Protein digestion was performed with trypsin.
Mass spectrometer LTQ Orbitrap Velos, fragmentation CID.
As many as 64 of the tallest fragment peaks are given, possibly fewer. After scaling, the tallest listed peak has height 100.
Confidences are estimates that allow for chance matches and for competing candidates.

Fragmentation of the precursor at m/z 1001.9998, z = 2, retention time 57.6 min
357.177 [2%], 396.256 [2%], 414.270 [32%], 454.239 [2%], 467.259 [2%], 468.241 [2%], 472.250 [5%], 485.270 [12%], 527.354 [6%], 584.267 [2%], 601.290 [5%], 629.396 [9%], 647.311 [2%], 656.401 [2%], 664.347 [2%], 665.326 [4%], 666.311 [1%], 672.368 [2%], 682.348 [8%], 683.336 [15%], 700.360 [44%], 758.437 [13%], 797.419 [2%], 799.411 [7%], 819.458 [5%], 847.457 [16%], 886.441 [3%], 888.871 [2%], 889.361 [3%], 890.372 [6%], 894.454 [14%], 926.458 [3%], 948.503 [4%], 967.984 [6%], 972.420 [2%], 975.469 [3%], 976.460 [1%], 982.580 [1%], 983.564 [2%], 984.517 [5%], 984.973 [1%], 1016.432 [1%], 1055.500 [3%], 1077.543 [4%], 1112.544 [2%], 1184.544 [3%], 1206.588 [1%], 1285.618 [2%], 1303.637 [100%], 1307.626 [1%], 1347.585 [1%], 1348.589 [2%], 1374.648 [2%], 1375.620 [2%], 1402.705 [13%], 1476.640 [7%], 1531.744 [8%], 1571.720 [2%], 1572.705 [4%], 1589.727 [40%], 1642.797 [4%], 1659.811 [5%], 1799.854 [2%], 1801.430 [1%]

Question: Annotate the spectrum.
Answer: 414.270 y4, 527.354 y5, 656.401 y6, 819.458 y7, 948.503 y8, 1077.543 y9, 1206.588 y10, 1303.637 y11, 1402.705 y12, 1531.744 y13, 1659.811 y14, 894.454 y15++, 472.250 b4, 601.290 b5, 700.360 b6, 797.419 b7, 926.458 b8, 1055.500 b9, 1184.544 b10, 1347.585 b11, 1476.640 b12, 1589.727 b13, 1799.854 b15, 1285.618 y11-H2O, 1642.797 y14-NH3, 454.239 b4-H2O, 584.267 b5-NH3, 682.348 b6-H2O, 683.336 b6-NH3, 1571.720 b13-H2O, 1572.705 b13-NH3, 672.368 a6, 357.177 internal-QEV, 485.270 internal-KQEV, 1348.589 b11 isotope

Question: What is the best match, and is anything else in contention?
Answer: SQKQEVPEEEYEIPIGK
Estimated confidence: 0.99

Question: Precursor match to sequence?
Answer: The deviation from the calculated m/z of 1002.0020 is -2.2 ppm.

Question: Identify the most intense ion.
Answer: The signal at m/z 1303.637 corresponds to y11, namely the last 11 residues (PEEEYEIPIGK), charge 1+.

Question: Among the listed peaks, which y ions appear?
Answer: y4, y5, y6, y7, y8, y9, y10, y11, y12, y13, y14 and y15.

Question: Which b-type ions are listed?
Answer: b4, b5, b6, b7, b8, b9, b10, b11, b12, b13 and b15.